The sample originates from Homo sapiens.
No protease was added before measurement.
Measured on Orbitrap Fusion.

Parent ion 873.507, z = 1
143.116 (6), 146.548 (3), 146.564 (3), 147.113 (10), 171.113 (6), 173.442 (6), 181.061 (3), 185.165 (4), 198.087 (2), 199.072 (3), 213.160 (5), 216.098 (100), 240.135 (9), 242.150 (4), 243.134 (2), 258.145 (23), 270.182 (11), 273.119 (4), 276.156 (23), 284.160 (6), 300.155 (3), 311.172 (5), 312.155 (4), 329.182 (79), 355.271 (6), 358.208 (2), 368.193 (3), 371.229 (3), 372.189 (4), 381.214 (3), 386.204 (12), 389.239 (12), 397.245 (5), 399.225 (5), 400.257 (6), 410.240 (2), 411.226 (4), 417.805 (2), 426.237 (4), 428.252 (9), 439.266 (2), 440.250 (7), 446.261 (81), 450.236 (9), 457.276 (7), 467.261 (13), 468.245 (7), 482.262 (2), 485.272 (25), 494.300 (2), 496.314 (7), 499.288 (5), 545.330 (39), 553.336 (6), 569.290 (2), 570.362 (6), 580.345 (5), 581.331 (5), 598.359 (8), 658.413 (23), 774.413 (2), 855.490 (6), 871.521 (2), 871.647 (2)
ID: SQLVGIEK
Certainty: very high
Could also be: none
Formula: C38H68N10O13 | Theoretical neutral mass: 872.4967 Da | Bonds covered: 6 of 7 | Protein: Ubiquitin-conjugating enzyme E2 T (UBE2T, Q9NPD8)
Matched peaks: 216.098 (b2), 446.261 (y4), 329.182 (b3), 545.330 (y5), 485.272 (b5), 658.413 (y6), 258.145 (y2-H2O), 276.156 (y2), 467.261 (b5-H2O), 389.239 (y3), 270.182 (LVG internal), 147.113 (y1), 428.252 (b4), 598.359 (b6), 468.245 (b5-NH3), 457.276 (a5), 171.113 (GI internal), 400.257 (a4), 143.116 (GI-CO internal), 570.362 (a6), 855.490 (precursor-H2O), 580.345 (b6-H2O), 581.331 (b6-NH3), 399.225 (VGIE internal), 213.160 (LV internal), 242.150 (QL internal), 411.226 (b4-NH3), 185.165 (LV-CO internal), 300.155 (GIE internal), 371.229 (y3-H2O), 410.240 (b4-H2O), 243.134 (IE internal)